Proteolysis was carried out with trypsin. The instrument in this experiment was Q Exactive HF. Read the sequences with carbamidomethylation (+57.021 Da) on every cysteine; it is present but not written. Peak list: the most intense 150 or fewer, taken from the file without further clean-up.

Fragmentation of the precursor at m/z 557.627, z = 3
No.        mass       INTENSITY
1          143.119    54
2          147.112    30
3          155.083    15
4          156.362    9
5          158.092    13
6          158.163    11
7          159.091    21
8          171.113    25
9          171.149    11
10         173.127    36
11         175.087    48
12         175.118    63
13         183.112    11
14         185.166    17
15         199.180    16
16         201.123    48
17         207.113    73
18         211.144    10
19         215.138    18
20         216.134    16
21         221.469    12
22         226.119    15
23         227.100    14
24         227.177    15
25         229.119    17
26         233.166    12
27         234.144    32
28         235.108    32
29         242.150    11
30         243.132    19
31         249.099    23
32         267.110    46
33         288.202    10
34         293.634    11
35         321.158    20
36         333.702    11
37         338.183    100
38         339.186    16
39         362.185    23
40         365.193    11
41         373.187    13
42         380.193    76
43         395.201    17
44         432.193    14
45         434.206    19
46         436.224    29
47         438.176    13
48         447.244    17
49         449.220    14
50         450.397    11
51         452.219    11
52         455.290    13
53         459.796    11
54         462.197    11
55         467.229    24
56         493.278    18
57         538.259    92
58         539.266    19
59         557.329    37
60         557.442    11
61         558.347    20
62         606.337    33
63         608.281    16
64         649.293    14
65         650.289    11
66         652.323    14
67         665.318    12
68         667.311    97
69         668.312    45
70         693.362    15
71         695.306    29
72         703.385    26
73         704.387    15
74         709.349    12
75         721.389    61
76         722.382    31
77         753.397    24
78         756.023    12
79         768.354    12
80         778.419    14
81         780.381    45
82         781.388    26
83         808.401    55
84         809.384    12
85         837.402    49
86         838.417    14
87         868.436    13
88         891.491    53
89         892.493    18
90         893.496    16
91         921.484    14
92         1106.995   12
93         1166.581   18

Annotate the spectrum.
143.119 = int LG-CO | 158.092 = y1-NH3 | 171.113 = int LG | 175.118 = y1 | 199.180 = int LL-CO | 201.123 = int LD-CO | 215.138 = int LE-CO | 227.177 = int LL | 229.119 = int LD | 243.132 = int LE | 249.099 = b2-H2O | 267.110 = b2 | 321.158 = y2-NH3 | 338.183 = y2 | 339.186 = y2 iso1 | 362.185 = b3-H2O | 380.193 = b3 | 449.220 = y3-H2O | 455.290 = int LLLD | 467.229 = y3 | 493.278 = b4 | 538.259 = y4 | 539.266 = y4 iso1 | 649.293 = y5-H2O | 667.311 = y5 | 668.312 = y5 iso1 | 703.385 = b6-H2O | 704.387 = b6-H2O iso1 | 721.389 = b6 | 780.381 = y6 | 781.388 = y6 iso1 | 837.402 = y7 | 891.491 = b8 | 892.493 = b8 iso1 | 893.496 = b8 iso2

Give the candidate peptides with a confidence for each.
EHLLLDLGLEAEYR (high)

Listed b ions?
b2, b3, b4, b6 and b8.

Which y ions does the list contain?
y1, y2, y3, y4, y5, y6 and y7.